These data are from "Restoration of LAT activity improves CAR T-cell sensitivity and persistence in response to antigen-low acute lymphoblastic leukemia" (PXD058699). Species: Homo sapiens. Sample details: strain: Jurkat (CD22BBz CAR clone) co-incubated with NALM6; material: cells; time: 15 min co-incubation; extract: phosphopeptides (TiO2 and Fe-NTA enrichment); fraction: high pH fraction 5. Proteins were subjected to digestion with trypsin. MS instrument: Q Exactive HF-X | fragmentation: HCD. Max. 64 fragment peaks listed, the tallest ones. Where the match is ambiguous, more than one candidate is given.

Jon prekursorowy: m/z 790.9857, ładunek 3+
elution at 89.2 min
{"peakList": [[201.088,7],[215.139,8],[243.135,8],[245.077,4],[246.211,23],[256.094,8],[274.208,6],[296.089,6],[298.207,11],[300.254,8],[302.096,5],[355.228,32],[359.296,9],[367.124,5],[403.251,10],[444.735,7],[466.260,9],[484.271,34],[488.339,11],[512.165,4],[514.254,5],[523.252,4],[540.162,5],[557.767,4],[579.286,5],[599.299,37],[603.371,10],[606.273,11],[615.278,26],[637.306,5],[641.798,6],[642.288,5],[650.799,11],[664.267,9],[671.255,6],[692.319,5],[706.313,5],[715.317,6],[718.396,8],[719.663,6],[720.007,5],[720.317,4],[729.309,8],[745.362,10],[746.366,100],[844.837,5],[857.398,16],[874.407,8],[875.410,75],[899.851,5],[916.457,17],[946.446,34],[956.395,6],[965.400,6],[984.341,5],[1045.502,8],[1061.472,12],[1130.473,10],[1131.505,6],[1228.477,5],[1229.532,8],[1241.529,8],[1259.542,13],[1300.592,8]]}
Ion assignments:
internal-AE: 201.09
internal-LE-CO: 215.14
internal-LE: 243.14
internal-ED: 245.08
b2: 246.21
y2: 298.21
y3: 355.23
b3: 359.30
y4-H2O: 466.26
y4: 484.27
b4: 488.34
b9-H3PO4++: 523.25
y5: 599.30
b5: 603.37
b11-H3PO4++: 664.27
b6: 718.40
y6: 746.37
y7-H2O: 857.40
y7: 875.41
b8-H3PO4: 916.46
y8: 946.45
b9-H3PO4: 1045.50
y9: 1061.47
y10: 1228.48
y11-H3PO4: 1259.54
Best candidate: LK[Label:2H(4)]LEDDS[Phospho]EES[Phospho]DAEFDEGFK[Label:2H(4)]
Conf.: confident
Modifications: a SILAC label on K2, phosphorylation on S7, phosphorylation on S10 and a SILAC label on K19; Molecular formula: C94H133[2H]8N21O46P2; Theoretical neutral mass: 2369.9317 Da; Mass error: +1.5 ppm; Intensity explained: 65%; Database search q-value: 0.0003; Taxon: Homo sapiens; Stretches of unproven order: L1-K2, S7-E9, F18-K19